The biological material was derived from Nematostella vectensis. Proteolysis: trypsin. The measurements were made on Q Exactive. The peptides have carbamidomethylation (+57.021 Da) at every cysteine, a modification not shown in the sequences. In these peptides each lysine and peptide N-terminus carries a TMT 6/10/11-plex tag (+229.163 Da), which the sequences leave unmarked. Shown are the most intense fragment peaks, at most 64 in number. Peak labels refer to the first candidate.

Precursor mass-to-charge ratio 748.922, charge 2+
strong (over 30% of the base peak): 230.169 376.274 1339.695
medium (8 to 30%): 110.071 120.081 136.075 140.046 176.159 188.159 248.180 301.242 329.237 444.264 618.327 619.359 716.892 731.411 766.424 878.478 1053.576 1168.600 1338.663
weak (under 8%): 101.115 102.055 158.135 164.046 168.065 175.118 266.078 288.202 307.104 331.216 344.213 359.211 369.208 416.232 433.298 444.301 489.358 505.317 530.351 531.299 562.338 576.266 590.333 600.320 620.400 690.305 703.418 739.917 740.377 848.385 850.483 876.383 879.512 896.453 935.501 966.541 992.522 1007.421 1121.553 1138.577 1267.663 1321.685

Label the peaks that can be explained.
376.274 -> y1; 505.317 -> y2; 562.338 -> y3; 619.359 -> y4; 766.424 -> y5; 879.512 -> y6; 966.541 -> y7; 1053.576 -> y8; 1168.600 -> y9; 329.237 -> b1; 444.264 -> b2; 531.299 -> b3; 618.327 -> b4; 731.411 -> b5; 878.478 -> b6; 935.501 -> b7; 992.522 -> b8; 600.320 -> b4-H2O; 301.242 -> a1; 590.333 -> a4; 703.418 -> a5; 850.483 -> a6; 739.917 -> p-H2O^2+; 102.055 -> immonium E; 120.081 -> immonium F; 230.169 -> tag ion

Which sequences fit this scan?
VDSSLFGGEK
Confidence: 0.99